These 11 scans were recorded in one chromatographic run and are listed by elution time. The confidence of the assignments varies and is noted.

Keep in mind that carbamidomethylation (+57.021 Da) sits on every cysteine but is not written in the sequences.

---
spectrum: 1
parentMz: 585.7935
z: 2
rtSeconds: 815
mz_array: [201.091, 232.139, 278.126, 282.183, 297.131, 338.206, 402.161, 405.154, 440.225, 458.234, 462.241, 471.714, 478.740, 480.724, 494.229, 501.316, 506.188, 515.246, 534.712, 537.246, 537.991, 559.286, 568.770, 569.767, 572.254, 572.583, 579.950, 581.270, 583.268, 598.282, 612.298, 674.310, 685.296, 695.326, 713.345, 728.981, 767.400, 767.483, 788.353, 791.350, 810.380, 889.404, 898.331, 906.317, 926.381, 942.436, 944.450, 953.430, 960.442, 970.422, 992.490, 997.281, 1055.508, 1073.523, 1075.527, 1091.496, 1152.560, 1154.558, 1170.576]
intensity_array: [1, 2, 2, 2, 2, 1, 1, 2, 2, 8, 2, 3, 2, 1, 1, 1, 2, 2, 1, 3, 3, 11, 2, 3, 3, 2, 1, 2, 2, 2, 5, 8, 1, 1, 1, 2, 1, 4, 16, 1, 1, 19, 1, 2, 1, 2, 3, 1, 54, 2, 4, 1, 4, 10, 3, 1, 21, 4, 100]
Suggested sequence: PIATNDTPEGR
Posterior probability: 99%
Close rivals: none in contention
Mods: none
Formula: C48H79N15O19
Calculated mass: 1169.5677 Da
Mass error: +4.1 ppm
Backbone bonds with an ion: 8 of 10
Cleavage: one end was not made by the enzyme
Annotated peaks:
232.139 → y2
282.183 → b3
402.161 → internal ATND
440.225 → y4-H2O
458.234 → y4
471.714 → y9-H2O++
480.724 → y9++
559.286 → y5
612.298 → b6
674.310 → y6
695.326 → b7-H2O
713.345 → b7
788.353 → y7
889.404 → y8
942.436 → y9-H2O
960.442 → y9
1055.508 → y10-H2O
1073.523 → y10
1170.576 → parent

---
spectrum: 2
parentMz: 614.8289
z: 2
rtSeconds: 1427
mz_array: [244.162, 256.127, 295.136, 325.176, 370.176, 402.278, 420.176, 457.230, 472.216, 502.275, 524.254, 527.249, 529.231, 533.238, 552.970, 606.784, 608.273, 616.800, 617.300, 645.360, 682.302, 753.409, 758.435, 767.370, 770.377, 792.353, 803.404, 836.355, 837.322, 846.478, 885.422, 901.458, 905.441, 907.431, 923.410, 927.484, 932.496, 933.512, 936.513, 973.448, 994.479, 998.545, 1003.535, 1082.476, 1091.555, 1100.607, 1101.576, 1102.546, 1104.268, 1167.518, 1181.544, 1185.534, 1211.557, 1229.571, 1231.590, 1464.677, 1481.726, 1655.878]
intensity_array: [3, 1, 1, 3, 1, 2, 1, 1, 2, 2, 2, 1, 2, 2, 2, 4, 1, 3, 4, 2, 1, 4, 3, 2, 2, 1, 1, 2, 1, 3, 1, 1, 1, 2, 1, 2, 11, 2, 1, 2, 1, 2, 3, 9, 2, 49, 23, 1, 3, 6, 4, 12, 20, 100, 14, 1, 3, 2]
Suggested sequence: GAPASSINEAIAK
Posterior probability: 99%
Close rivals: none in contention
Mods: none
Formula: C52H89N15O19
Calculated mass: 1227.6459 Da
Mass error: -2.2 ppm
Backbone bonds with an ion: 6 of 12
Protein: DUF4199 domain-containing protein (SAMN05444388_10391, A0A1M5KIG0)
Position in protein: 123-135
Species: Flavobacterium johnsoniae
Cleavage: one end was not made by the enzyme
Annotated peaks:
256.127 → internal PAS
402.278 → y4
502.275 → y10++
645.360 → y6
758.435 → y7
932.496 → y9
994.479 → b11-NH3
1003.535 → y10
1100.607 → y11

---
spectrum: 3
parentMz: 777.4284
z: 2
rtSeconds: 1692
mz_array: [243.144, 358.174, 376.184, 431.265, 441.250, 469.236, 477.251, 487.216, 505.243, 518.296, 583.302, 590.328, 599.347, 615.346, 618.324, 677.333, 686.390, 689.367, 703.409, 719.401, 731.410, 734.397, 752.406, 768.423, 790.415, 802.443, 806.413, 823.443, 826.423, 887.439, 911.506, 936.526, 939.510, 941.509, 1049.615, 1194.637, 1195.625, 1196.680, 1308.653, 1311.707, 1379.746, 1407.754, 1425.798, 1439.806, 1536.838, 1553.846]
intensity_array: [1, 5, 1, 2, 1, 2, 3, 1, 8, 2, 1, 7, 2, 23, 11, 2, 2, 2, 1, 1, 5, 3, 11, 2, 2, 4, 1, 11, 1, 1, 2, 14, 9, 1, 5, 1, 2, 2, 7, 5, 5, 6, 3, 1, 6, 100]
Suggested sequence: GGKDFIIAHPSANVK
Posterior probability: 99%
Close rivals: none in contention
Mods: none
Formula: C70H112N20O20
Calculated mass: 1552.8362 Da
Mass error: +3.9 ppm
Backbone bonds with an ion: 13 of 14
Cleavage: one end was not made by the enzyme
Annotated peaks:
243.144 → b3
358.174 → b4
431.265 → y4
505.243 → b5
518.296 → y5
590.328 → y11-NH3++
615.346 → y6
618.324 → b6
731.410 → b7
734.397 → y7-H2O
752.406 → y7
768.423 → parent-H2O++
802.443 → b8
806.413 → y8-NH3
823.443 → y8
911.506 → a9
936.526 → y9
939.510 → b9
1049.615 → y10
1194.637 → b12
1196.680 → y11
1308.653 → b13
1311.707 → y12
1379.746 → a14
1407.754 → b14
1439.806 → y13
1553.846 → parent

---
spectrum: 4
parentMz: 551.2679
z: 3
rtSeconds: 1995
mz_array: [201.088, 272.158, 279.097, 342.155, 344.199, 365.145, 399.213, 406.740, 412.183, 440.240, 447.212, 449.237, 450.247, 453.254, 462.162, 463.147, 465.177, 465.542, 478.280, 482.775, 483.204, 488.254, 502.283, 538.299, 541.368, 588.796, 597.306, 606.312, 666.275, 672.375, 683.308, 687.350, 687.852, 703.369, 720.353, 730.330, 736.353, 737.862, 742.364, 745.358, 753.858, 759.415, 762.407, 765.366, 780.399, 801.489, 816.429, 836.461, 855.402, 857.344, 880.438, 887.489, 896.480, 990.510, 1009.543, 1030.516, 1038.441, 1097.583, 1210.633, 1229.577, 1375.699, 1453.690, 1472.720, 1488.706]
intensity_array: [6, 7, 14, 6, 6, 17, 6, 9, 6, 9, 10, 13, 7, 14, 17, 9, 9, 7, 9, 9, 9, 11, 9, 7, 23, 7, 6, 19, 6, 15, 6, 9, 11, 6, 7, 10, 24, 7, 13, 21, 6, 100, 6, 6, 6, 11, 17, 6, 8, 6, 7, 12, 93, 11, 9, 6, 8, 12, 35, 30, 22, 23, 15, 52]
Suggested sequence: YDYNSIHGSIFT[-18.0106]PR
Posterior probability: 70%
Close rivals: YDYNSIHGS[-18.0106]IFTPR, 10%
The fragments leave the site open.
Annotated peaks under the best match:
279.097 → b2
344.199 → internal IFT[-18.0106]
365.145 → internal YNS
502.283 → y4
597.306 → y11-NH3++
687.350 → y12++
687.852 → y12++ M+1
730.330 → b13-H2O++
736.353 → y13-NH3++
759.415 → y7
896.480 → y8
1009.543 → y9
1210.633 → y11
1488.706 → y13

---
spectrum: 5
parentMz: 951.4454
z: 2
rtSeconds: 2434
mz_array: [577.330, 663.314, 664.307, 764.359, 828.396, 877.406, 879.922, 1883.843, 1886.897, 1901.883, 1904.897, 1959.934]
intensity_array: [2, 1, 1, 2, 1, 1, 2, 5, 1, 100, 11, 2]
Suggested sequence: SGSGFFDQHFSQPFSVK
Posterior probability: 60%
Close rivals: none in contention
Annotated peaks:
577.330 → y5
1901.883 → parent

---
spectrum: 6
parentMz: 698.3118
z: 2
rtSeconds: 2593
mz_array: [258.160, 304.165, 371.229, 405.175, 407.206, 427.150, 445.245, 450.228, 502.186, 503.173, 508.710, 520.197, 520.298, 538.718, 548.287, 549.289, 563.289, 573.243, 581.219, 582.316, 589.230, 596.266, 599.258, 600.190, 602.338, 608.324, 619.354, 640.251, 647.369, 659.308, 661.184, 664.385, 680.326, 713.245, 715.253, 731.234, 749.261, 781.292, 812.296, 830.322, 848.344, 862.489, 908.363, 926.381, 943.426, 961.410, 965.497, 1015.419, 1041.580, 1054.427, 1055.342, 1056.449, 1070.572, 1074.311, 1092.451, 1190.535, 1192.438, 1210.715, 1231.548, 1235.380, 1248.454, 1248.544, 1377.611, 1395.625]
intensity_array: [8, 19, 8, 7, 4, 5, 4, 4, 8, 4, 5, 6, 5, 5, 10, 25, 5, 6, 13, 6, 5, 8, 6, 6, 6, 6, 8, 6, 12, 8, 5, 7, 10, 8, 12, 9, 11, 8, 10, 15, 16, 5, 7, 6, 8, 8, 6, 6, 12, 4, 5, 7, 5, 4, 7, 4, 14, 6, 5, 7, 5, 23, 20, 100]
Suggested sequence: FGVMLVNDDSFK, carrying an aluminium ion in place of three protons (+23.958 Da) at an undetermined site
Posterior probability: 90%
Close rivals: none in contention
Protein: Susd and RagB outer membrane lipoprotein (SAMN05444388_10227, A0A1M5IBB6)
Position in protein: 252-263
Species: Flavobacterium johnsoniae
Annotated peaks:
304.165 → b3
502.186 → y4-H2O
503.173 → y4-NH3
520.197 → y4
548.287 → b5
596.266 → y10++
647.369 → b6
749.261 → y6
830.322 → y7-H2O
848.344 → y7
943.426 → y8-H2O
961.410 → y8
1015.419 → b9
1092.451 → y9
1231.548 → y11-NH3
1248.544 → y11

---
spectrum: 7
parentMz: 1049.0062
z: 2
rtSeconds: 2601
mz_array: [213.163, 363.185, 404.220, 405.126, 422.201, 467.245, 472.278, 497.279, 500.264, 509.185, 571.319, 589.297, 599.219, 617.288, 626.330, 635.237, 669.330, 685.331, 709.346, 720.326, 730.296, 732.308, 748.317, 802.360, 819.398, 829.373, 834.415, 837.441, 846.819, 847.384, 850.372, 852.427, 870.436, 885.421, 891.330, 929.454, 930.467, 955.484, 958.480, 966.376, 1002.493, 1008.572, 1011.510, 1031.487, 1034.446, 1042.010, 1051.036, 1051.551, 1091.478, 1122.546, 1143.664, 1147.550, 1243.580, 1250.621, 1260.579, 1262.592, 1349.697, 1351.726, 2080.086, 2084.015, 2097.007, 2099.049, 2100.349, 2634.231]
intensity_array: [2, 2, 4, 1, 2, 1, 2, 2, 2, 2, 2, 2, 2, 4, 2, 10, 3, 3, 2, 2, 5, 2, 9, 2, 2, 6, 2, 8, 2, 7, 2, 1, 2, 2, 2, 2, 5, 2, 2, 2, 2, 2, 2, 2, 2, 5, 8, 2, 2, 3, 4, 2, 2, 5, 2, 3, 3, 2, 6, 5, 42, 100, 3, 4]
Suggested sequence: TESGEMIVGAN[+0.9840]GLPLYTDTK
Posterior probability: 50%
Close rivals: none in contention
Annotated peaks:
363.185 → y3
635.237 → b6
720.326 → a7
730.296 → b7-H2O
748.317 → b7
829.373 → b8-H2O
837.441 → y7
847.384 → b8
1122.546 → y10
1250.621 → y12
1260.579 → b13
1349.697 → y13
2097.007 → parent

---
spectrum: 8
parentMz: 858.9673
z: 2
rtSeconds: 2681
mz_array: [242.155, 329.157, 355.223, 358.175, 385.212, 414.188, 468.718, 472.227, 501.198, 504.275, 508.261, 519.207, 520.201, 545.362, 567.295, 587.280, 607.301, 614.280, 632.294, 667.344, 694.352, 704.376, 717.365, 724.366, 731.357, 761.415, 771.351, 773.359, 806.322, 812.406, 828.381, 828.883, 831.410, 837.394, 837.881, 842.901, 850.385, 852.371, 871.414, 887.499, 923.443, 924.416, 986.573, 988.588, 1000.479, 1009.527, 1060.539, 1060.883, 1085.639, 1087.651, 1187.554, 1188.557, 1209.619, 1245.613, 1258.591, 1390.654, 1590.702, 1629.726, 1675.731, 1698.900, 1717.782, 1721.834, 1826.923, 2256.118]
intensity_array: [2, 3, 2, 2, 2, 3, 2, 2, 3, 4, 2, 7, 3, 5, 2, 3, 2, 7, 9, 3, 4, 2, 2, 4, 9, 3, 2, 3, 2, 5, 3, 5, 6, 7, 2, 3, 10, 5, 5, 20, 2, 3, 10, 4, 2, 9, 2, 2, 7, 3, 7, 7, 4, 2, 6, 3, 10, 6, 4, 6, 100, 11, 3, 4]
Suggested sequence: SGTTGDIVVPNMAITIK
Posterior probability: 90%
Close rivals: none in contention
Mods: none
Formula: C74H129N19O25S
Calculated mass: 1715.9128 Da
Mass error: +4.2 ppm
Backbone bonds with an ion: 5 of 16
Protein: Cell wall anchor protein (SAMN05444388_104288, A0A1M5MSK1)
Position in protein: 480-496
Species: Flavobacterium johnsoniae
Cleavage: one end was not made by the enzyme
Annotated peaks:
501.198 → b6-H2O
519.207 → b6
545.362 → y5
614.280 → b7-H2O
632.294 → b7
731.357 → b8
812.406 → b9-H2O
887.499 → y8
986.573 → y9
1085.639 → y10

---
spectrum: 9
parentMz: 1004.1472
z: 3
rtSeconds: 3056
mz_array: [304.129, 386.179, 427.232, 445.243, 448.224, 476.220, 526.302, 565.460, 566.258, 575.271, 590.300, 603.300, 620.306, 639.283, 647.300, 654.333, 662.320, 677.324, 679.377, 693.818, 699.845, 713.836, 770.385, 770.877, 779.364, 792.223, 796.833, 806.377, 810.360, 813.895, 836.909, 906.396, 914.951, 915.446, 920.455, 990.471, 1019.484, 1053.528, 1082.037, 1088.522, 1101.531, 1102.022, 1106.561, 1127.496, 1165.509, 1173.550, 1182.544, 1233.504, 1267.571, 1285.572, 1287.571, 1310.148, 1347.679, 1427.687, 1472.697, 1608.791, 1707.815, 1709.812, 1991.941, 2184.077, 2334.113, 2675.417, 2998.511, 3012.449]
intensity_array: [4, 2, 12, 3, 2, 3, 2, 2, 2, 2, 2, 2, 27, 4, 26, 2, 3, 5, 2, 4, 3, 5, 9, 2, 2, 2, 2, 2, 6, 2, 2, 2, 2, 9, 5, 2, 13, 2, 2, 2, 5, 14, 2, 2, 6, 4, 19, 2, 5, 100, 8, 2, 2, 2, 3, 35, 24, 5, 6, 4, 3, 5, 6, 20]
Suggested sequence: GTYAQVGNDIYPFISVPTNYYPN[+0.9840]GSGSK
Posterior probability: 50%
Close rivals: none in contention
Annotated peaks:
304.129 → b3-H2O
445.243 → internal PFIS
620.306 → b6
647.300 → y7
677.324 → b7
810.360 → y8
906.396 → b9
914.951 → y17++
1019.484 → b10
1101.531 → y20-H2O++
1102.022 → y20-NH3++
1165.509 → b11-NH3
1182.544 → b11
1267.571 → y12-H2O
1285.572 → y12
1608.791 → b15-H2O
1991.941 → y18
2334.113 → y21

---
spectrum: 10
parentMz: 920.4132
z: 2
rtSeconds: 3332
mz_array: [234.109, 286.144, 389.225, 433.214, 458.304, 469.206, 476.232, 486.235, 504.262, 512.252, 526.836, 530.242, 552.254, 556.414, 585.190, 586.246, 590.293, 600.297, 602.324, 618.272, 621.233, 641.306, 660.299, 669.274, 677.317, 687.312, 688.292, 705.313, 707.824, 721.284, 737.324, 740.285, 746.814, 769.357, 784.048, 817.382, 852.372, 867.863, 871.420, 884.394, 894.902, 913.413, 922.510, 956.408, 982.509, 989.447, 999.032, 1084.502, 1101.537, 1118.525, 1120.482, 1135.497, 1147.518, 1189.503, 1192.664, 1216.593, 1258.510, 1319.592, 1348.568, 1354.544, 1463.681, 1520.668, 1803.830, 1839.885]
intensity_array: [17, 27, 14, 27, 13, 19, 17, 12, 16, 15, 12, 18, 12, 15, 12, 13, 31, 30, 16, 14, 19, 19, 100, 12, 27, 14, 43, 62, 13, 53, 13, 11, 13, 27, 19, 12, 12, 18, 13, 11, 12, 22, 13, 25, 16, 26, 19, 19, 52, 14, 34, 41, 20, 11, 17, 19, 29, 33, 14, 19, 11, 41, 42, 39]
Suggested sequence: DGIFANSPWIDENFNT
Posterior probability: 90%
Close rivals: none in contention
Mods: none
Formula: C83H114N20O28
Calculated mass: 1838.8111 Da
Mass error: +0.4 ppm
Backbone bonds with an ion: 6 of 15
Cleavage: one end was not made by the enzyme
Annotated peaks:
234.109 → y2
286.144 → b3
433.214 → b4
486.235 → b5-H2O
512.252 → internal PWID
687.312 → b7-H2O
688.292 → b7-NH3
705.313 → b7
721.284 → y6-H2O
852.372 → y7
1084.502 → b10-NH3
1101.537 → b10
1135.497 → y9

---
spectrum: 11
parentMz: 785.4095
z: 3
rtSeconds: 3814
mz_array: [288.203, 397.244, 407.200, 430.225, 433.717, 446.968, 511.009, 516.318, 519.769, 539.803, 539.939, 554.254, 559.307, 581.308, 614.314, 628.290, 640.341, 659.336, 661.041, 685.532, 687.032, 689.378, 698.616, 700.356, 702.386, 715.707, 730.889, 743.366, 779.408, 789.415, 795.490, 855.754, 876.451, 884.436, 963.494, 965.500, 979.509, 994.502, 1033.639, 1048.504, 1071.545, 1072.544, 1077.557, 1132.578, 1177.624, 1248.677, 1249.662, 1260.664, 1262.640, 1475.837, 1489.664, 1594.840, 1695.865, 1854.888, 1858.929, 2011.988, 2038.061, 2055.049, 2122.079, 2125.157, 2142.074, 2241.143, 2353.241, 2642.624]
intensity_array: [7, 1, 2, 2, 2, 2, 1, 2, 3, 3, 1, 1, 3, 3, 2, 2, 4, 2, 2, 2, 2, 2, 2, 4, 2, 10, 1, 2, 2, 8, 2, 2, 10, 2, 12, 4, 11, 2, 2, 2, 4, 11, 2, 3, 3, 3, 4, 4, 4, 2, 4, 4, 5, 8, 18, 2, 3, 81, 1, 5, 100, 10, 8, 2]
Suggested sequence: no reliable match

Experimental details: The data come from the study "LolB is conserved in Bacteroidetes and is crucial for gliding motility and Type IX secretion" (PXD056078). Sample: Flavobacterium johnsoniae. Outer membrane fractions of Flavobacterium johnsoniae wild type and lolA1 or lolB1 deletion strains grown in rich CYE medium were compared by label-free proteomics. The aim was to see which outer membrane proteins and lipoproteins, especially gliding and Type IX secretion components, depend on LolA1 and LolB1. Digestion: trypsin. Measurements were performed with timsTOF Pro as the instrument.